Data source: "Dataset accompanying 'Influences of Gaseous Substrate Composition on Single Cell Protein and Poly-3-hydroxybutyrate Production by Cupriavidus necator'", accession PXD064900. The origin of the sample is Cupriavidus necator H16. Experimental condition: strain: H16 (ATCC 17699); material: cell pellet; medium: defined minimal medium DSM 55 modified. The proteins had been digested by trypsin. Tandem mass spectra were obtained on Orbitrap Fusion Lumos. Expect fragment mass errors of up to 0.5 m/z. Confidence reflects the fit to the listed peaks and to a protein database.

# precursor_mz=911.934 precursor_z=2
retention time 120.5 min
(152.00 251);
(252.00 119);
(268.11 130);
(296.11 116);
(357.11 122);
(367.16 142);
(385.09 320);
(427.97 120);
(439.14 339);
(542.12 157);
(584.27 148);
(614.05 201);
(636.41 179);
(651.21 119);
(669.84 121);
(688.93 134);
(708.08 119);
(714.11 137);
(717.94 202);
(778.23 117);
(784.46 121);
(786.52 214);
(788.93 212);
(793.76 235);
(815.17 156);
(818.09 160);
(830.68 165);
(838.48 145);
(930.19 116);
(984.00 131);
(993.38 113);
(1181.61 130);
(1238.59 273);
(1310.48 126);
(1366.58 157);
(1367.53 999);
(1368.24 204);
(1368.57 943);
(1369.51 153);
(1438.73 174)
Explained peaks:
778.23	y7
1367.53	y12
1438.73	y13 +A
385.09	b4
838.48	y16-H2O 2+
296.11	b3-H2O
367.16	b4-H2O
357.11	a4
Best match: ELAAAPDDDFAQFSLGR (toss-up, 60%)
Neutral mass: 1821.853 Da